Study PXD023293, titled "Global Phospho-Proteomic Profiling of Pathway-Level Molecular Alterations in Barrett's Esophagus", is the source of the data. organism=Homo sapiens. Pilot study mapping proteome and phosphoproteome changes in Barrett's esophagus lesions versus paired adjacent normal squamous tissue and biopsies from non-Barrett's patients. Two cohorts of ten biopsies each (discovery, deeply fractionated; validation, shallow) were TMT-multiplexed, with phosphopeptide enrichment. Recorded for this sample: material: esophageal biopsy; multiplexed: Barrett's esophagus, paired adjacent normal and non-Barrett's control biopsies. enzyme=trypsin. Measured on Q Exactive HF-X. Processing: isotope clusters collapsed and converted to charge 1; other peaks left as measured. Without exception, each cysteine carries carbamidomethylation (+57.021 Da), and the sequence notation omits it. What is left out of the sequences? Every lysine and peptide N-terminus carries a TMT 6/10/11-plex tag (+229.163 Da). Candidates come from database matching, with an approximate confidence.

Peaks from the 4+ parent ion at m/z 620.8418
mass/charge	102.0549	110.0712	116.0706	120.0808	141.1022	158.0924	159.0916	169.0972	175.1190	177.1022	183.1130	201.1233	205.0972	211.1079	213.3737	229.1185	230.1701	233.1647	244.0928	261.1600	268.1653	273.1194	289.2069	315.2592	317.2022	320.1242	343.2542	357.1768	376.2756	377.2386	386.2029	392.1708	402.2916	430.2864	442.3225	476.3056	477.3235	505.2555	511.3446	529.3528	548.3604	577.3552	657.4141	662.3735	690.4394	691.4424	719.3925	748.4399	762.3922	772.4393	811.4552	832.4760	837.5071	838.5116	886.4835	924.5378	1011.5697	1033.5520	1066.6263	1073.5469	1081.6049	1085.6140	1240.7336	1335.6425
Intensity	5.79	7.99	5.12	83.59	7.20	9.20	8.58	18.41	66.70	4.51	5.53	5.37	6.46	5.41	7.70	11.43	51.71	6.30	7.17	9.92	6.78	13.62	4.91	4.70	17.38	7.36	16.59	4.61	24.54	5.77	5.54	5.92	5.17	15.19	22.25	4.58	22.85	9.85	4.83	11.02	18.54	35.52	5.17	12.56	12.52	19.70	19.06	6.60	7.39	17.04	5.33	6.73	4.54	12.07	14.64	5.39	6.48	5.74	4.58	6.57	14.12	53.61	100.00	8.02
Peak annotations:
immonium E	102.05
immonium F	120.08
cleaved tag	230.17
int PAV	268.17
a1	315.26
int GFD	320.12
b1	343.25
y1	376.28
b2	442.32
y2	477.32
b3-H2O	511.34
b3	529.35
y3	548.36
b4	657.41
y5	748.44
b5	772.44
b6	886.48
b7	1033.55
b8-NH3	1073.55
b10-NH3	1335.64
What it could be:
1. LVSQDNFGFDLPAVEAATK (0.99)
Modified residues: only the fixed ones | Calculated mass: 2479.3364 Da | Precursor mass error: +0.7 ppm | Share of listed intensity explained: 36% | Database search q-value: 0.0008 | Protein: Spectrin beta chain, non-erythrocytic 1 (SPTBN1, Q01082) | Position in protein: 444-462 | Species: Homo sapiens | Order not fixed by the main ion series: G8-V14, E15-A16